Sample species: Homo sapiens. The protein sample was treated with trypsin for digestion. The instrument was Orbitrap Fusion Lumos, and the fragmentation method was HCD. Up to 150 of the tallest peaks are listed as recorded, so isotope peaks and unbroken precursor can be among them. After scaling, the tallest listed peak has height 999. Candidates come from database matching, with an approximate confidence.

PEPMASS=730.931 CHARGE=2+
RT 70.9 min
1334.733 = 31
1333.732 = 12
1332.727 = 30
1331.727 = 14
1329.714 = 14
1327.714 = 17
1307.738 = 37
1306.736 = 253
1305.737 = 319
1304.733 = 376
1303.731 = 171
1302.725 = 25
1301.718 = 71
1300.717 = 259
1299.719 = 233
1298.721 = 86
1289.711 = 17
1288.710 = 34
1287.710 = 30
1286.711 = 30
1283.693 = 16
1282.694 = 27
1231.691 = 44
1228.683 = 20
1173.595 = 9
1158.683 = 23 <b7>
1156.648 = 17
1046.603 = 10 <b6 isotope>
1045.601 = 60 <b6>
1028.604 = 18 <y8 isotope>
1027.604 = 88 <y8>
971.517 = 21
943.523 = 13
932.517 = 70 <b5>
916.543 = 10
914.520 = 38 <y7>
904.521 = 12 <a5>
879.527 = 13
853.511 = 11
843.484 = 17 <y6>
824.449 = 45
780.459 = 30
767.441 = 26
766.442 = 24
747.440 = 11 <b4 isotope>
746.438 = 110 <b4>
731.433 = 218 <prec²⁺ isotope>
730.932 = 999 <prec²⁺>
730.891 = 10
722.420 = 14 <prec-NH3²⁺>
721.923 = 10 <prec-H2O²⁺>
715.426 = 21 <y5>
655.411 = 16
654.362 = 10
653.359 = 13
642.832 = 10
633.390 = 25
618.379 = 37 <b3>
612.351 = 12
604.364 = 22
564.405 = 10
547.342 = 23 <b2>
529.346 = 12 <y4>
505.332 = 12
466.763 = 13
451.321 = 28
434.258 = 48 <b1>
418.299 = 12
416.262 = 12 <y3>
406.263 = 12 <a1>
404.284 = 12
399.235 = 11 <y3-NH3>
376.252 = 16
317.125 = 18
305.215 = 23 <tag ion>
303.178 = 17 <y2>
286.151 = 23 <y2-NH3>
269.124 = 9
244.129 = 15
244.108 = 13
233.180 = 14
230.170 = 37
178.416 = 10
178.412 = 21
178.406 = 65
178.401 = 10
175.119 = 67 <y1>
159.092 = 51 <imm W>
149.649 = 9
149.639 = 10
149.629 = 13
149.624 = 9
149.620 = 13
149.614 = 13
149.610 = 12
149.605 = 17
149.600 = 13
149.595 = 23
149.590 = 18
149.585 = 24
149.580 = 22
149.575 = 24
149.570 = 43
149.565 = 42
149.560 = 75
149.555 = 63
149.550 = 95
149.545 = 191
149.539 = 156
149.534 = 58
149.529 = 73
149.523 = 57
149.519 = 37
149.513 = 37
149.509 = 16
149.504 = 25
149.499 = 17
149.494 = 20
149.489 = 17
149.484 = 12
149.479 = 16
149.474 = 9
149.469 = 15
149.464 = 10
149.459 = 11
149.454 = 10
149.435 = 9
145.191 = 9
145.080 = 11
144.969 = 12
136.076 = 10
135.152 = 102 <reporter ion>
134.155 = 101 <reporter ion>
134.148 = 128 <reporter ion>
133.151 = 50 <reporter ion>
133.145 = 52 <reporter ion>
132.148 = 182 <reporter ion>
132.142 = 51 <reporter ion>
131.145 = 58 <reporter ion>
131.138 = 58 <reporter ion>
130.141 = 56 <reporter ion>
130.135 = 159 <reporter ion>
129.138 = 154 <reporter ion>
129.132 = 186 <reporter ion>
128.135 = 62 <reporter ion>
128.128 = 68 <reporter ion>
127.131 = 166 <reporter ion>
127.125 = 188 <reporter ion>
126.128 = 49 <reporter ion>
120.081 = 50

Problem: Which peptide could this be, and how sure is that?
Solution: [TMTpro]-ELAQWLIQR - 99%

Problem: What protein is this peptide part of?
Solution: Fatty acid synthase (FASN, P49327), residues 1899 to 1907.

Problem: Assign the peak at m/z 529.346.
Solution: Peak m/z 529.346 -> y4: the last 4 residues (LIQR), charge 1+.